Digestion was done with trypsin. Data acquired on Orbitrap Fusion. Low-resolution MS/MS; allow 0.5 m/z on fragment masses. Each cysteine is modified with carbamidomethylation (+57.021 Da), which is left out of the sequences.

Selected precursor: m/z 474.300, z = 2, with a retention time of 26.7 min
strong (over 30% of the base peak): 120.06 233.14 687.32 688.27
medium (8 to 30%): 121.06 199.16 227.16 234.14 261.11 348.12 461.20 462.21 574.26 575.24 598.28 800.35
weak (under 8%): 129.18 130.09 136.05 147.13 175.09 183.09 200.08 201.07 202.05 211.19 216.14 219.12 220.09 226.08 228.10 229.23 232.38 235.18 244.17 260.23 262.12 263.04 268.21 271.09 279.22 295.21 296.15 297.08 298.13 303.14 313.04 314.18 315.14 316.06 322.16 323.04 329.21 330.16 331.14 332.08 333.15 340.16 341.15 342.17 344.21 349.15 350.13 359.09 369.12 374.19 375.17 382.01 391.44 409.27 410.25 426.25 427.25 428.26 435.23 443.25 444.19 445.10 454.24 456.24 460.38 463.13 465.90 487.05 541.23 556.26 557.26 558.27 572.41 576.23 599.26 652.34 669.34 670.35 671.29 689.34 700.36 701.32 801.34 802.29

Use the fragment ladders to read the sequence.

The precursor at m/z 474.300, charge 2+, has a neutral mass of 946.585 Da.

y ladder, starting at 19.018 for water plus a proton, read from the C-terminus:
y1 147.13: +128.11 = K/Q
y3 348.12: +200.99 = a gap consistent with N + S
y4 461.20: +113.08 = L/I
y5 574.26: +113.06 = L/I
y6 687.32: +113.06 = L/I
y7 800.35: +113.03 = L/I
What is left from the last y ion to MH+: 147.24 = F

In the b series, reading runs from the N-terminus and begins at a proton (1.007):
b2 261.11: +260.10 = a gap consistent with E + M, or F + L/I, or L/I + M(+15.99), or P + Y
b3 374.19: +113.08 = L/I

Together the steps give FLLLL{200.99}(K/Q), with each open stretch written as its mass. L = Leu or Ile.

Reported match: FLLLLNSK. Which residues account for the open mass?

The gap of 200.99 is NS, calculated 201.075.
The peptide's calculated mass is 946.585 Da.

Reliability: 0.99
Assignments:
  130.09 y1-17
  147.13 y1
  216.14 y2-18
  233.14 a2
  261.11 b2
  330.16 y3-18
  331.14 y3-17
  344.21 y6^2
  348.12 y3
  374.19 b3
  375.17 b3 isotope
  444.19 y4-17
  445.10 y4-17 isotope
  461.20 y4
  462.21 y4 isotope
  574.26 y5
  575.24 y5 isotope
  669.34 y6-18
  670.35 y6-17
  671.29 y6-17 isotope
  687.32 y6
  688.27 y6 isotope
  800.35 y7